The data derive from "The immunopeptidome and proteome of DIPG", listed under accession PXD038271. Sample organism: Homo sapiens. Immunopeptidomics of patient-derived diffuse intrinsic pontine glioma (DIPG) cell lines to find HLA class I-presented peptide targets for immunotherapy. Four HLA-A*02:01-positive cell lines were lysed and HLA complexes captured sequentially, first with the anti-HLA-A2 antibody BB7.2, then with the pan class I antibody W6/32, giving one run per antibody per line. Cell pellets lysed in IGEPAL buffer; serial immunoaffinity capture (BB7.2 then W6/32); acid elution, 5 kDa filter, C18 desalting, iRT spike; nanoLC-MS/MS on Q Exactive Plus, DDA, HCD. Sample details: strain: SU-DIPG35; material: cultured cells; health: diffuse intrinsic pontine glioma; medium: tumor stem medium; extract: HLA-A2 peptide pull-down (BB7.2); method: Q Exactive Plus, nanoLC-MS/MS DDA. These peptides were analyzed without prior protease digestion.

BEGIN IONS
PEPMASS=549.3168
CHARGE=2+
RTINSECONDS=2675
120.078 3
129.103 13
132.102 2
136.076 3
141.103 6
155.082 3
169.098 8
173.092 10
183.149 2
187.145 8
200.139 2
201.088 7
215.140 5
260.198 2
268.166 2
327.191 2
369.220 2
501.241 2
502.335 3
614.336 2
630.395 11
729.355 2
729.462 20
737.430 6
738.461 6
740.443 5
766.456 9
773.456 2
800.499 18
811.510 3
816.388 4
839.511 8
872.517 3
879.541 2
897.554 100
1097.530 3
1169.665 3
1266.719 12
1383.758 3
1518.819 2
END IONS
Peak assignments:
y1: 132.10
int PA-CO: 141.10
int PA: 169.10
a2: 173.09
int TL-CO: 187.15
b2: 201.09
int TL: 215.14
int PAV: 268.17
y4: 502.34
y5: 630.40
y6: 729.46
y7: 800.50
y8-H2O: 879.54
y8: 897.55
Matches:
- AEPAVQRTLL 99%
Mods: none | Molecular formula: C48H84N14O15 | Bond coverage: 6 of 9 | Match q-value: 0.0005 | Protein match: CD99 antigen (CD99, P14209) | Residues: 174-183 | Protein's organism: Homo sapiens | Neutral mass: 1096.619 Da
Another precursor seems to contribute: RETNLDSLPLVDTHSKRTL (4+), giving b4 501.24, b6 729.36, b7 816.39, y10 1169.67, y11 1266.72